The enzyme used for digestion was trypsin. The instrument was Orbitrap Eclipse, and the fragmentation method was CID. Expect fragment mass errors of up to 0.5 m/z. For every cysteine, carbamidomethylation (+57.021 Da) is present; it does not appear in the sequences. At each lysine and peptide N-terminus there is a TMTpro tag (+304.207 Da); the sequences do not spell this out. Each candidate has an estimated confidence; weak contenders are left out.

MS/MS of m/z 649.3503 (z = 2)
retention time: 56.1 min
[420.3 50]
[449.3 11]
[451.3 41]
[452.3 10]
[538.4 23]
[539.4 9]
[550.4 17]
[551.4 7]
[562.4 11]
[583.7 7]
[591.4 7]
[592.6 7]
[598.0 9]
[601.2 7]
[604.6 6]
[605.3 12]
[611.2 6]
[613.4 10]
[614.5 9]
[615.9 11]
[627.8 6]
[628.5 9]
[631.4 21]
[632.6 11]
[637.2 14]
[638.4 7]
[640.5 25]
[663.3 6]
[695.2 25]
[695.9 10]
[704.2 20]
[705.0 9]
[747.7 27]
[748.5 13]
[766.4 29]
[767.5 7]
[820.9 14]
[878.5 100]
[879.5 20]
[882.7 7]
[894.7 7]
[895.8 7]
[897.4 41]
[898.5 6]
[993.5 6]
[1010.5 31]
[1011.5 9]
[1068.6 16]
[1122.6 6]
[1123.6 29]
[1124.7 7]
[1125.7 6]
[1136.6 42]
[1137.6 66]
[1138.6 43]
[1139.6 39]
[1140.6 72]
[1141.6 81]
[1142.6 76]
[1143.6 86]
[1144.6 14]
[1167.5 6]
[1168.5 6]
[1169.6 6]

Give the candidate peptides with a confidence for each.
{"DMSQMILR": "99%"}

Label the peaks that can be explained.
420.3 b1
640.5 p-H2O²⁺
766.4 b4
767.5 b4 13C
878.5 y7
879.5 y7 13C
897.4 b5
898.5 b5 13C
993.5 b6-NH3
1010.5 b6
1011.5 b6 13C
1123.6 b7
1124.7 b7 13C

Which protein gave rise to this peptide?
Protein-arginine deiminase type-2 (PADI2, Q9Y2J8), residues 180 to 187.